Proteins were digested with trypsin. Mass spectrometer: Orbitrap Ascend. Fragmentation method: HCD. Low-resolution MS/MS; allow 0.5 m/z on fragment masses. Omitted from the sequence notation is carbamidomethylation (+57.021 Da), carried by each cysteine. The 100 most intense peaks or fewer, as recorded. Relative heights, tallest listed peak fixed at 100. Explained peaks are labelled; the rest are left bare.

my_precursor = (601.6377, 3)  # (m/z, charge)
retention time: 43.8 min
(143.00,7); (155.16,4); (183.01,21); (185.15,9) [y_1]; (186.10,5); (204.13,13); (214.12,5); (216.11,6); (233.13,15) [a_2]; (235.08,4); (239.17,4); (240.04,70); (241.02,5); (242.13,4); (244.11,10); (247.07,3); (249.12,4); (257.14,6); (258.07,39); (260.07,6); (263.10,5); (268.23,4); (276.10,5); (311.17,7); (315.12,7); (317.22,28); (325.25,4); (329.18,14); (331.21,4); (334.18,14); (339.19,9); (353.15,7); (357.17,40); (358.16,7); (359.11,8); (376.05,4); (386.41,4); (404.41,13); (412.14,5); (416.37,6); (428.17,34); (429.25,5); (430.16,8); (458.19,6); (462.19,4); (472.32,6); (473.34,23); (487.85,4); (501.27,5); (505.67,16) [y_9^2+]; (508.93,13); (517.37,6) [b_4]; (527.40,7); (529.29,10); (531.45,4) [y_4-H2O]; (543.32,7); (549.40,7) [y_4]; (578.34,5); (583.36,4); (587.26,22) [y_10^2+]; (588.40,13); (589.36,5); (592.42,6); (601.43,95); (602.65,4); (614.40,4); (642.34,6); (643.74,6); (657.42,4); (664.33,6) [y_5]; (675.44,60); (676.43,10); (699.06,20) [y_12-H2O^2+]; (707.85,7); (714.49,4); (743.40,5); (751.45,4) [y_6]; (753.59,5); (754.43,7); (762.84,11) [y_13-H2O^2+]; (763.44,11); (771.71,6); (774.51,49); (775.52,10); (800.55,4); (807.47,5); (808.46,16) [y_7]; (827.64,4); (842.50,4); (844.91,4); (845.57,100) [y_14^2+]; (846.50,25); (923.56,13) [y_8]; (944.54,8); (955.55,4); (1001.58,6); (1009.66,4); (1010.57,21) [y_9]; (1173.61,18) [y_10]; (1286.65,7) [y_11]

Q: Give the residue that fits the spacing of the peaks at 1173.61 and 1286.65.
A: The observed gap, 113.04, agrees with the residue mass of leucine or isoleucine (L/I), 113.08.

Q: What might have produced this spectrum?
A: LFQQIYSDGSDEVK[Label:13C(6)15N(2)]R[Label:13C(6)15N(4)]
Match confidence: 99%

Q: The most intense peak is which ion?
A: At m/z 845.57 the ion is y_14^2+, which denotes the last 14 residues (FQQIYSDGSDEVKR), charge 2+.